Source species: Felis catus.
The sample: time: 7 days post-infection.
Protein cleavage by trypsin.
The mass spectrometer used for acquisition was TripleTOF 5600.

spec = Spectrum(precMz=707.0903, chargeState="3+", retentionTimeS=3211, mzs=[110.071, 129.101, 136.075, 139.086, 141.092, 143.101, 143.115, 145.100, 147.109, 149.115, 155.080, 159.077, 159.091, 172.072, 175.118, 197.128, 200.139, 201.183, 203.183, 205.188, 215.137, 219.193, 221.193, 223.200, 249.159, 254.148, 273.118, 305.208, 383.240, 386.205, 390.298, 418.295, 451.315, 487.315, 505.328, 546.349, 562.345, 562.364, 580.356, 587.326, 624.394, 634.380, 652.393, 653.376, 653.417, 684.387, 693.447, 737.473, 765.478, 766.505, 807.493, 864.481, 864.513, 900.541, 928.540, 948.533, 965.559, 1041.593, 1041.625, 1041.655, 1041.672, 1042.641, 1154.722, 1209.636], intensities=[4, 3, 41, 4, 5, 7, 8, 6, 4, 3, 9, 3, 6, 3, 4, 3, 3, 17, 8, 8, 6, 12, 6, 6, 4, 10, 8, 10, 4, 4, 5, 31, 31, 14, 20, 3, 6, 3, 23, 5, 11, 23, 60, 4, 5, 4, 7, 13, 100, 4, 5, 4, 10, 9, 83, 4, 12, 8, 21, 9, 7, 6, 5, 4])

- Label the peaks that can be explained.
  136.075 [Imm-Y], 159.077 [int(TG)], 172.072 [int(GN)], 197.128 [int(IT-18)], 215.137 [int(IT)], 273.118 [int(TGN)], 386.205 [int(ITGN)], 390.298 [a1], 418.295 [b1], 451.315 [y1], 487.315 [b2-18], 505.328 [b2], 562.345 [y2-18], 580.356 [y2], 624.394 [a3], 634.380 [b3-18], 652.393 [b3], 693.447 [y3], 765.478 [b4], 807.493 [y4], 864.513 [y5], 900.541 [a5], 928.540 [b5], 948.533 [y6-17], 965.559 [y6], 1041.625 [b6], 1154.722 [b7]

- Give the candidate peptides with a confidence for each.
  [iTRAQ8plex]-LSFLYLITGNLEK[iTRAQ8plex]
Estimated probability: 0.99
Next best: -

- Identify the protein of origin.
  Coatomer subunit alpha (COPA, A0ABI7WVH3), residues 712 to 724.

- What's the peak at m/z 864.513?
  m/z 864.513 is y5: the last 5 residues (GNLEK), charge 1+.